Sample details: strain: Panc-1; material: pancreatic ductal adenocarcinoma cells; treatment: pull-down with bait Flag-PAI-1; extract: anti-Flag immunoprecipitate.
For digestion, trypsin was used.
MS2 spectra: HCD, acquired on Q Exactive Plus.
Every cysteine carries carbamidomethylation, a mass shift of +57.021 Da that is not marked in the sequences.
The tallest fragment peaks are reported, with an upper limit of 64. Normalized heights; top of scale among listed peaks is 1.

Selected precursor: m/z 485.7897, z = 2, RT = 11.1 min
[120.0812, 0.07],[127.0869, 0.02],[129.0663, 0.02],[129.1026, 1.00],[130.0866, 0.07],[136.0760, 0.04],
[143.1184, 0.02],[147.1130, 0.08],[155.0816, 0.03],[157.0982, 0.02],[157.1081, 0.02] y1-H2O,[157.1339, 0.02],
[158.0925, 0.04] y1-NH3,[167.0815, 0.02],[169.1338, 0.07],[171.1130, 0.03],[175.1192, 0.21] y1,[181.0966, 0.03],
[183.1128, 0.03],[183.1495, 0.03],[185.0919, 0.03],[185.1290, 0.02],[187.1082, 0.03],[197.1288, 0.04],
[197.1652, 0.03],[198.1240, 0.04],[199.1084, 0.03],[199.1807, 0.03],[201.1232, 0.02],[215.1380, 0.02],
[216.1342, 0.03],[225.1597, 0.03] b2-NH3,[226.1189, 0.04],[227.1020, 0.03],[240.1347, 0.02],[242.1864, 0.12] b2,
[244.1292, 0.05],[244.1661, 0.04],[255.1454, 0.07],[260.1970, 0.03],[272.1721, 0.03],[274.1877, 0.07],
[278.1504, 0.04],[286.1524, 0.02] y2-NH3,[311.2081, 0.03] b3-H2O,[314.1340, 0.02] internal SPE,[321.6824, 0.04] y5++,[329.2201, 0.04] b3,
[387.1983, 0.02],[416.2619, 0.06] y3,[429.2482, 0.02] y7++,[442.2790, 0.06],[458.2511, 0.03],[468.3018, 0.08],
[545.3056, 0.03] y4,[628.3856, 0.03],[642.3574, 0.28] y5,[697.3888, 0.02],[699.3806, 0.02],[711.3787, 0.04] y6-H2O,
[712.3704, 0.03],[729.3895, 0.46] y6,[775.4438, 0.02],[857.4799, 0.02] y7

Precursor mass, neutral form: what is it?
969.565 Da; that is (m/z − 1.00728) times 2.

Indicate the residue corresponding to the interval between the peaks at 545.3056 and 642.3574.
gap=97.0518; residue=proline (P); residue mass=97.0528

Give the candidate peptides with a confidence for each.
LKSPEIQR
Reliability: firm

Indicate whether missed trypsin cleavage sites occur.
Number missed: 1, directly after K2.

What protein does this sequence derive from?
Large ribosomal subunit protein uL4 (RPL4, P36578), residues 293 to 300.

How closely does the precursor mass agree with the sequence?
Theory gives m/z 485.7876; the error is then +4.2 ppm.